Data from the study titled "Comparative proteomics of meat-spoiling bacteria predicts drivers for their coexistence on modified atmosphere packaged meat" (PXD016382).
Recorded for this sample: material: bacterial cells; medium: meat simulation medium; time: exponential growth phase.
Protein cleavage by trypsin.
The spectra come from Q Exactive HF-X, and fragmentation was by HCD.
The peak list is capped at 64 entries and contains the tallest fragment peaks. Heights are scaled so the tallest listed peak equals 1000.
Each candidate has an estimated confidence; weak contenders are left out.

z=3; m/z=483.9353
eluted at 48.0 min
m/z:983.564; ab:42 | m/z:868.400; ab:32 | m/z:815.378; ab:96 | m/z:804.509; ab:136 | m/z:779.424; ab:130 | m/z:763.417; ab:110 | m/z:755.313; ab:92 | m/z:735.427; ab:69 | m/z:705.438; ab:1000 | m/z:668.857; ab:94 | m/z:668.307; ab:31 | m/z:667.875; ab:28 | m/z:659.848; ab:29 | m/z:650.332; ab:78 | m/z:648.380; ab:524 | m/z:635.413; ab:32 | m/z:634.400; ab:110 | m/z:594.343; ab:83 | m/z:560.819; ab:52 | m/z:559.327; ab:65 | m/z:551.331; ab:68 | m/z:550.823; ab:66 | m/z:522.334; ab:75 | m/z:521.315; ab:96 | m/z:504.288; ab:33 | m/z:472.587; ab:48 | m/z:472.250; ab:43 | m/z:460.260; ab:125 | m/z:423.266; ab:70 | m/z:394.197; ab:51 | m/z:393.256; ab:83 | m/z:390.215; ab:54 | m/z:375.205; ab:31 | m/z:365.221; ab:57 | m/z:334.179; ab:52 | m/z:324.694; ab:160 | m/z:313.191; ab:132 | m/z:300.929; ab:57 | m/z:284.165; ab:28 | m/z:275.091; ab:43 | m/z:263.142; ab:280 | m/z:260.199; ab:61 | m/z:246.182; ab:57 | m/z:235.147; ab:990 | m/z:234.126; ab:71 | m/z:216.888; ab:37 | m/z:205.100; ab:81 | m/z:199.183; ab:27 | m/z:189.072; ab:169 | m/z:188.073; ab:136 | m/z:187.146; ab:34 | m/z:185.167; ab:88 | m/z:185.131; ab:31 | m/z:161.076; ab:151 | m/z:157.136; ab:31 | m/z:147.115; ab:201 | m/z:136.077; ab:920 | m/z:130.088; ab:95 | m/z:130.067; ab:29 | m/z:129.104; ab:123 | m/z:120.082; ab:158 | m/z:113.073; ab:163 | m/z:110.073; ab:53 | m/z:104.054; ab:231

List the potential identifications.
{"ITDHSGGFIVYIK": "99%"}

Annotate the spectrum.
110.073  imm(H)
120.082  imm(F)
129.104  y1-H2O
130.088  y1-NH3
136.077  imm(Y)
147.115  y1
187.146  a2
260.199  y2
375.205  internal GGFI
423.266  y3
522.334  y4
560.819  y10++
635.413  y5
659.848  y12-H2O++
668.307  b7
668.857  y12++
815.378  b8
983.564  y9
Another precursor seems to contribute: YVAIQFVK (2+), giving y2 246.182, b2 263.142, b3 334.179, y3 393.256, y4 521.315, y5 634.400, y6 705.438, y7 804.509